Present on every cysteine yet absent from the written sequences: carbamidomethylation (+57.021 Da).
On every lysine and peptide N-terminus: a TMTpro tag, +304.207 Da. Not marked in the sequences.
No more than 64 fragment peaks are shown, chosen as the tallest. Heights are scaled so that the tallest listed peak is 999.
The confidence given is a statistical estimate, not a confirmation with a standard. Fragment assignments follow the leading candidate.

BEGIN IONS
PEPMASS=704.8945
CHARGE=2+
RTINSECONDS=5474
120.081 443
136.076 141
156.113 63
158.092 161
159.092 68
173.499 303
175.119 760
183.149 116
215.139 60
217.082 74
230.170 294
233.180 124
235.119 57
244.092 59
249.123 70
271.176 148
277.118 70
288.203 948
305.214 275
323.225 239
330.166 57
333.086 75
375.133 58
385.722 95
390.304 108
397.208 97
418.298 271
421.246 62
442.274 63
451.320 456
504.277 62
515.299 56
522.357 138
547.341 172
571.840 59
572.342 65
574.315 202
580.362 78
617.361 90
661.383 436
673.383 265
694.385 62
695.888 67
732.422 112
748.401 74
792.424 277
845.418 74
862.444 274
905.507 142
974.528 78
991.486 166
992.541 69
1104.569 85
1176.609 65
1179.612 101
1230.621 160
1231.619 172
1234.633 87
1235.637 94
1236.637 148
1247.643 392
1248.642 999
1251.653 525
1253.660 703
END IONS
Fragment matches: 175.119 = y1 +R, 288.203 = y2 +L, 504.277 = y4 +SE, 617.361 = y5 +L, 748.401 = y6 +M, 862.444 = y7 +N, 991.486 = y8 +E, 418.298 = b1 +L, 547.341 = b2 +E, 661.383 = b3 +N, 792.424 = b4 +M, 905.507 = b5 +L, 992.541 = b6 +S, 158.092 = y1-17, 271.176 = y2-17, 845.418 = y7-17, 974.528 = b6-18, 390.304 = a1, 695.888 = precursor-18(2+), 330.166 = int(LSE), 375.133 = int(ENM), 305.214 = intact tag
Best hit: LENMLSELR, confident
Formula: C54[13C]7H106N14[15N]2O19S
Monoisotopic mass: 1407.7716 Da
Intensity explained: 39%
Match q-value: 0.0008

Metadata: The material is from Rattus norvegicus. Conditions of this sample: material: whole brain. Proteins were proteolysed with trypsin. The fragmentation method was HCD, and the measurements were made on Orbitrap Fusion.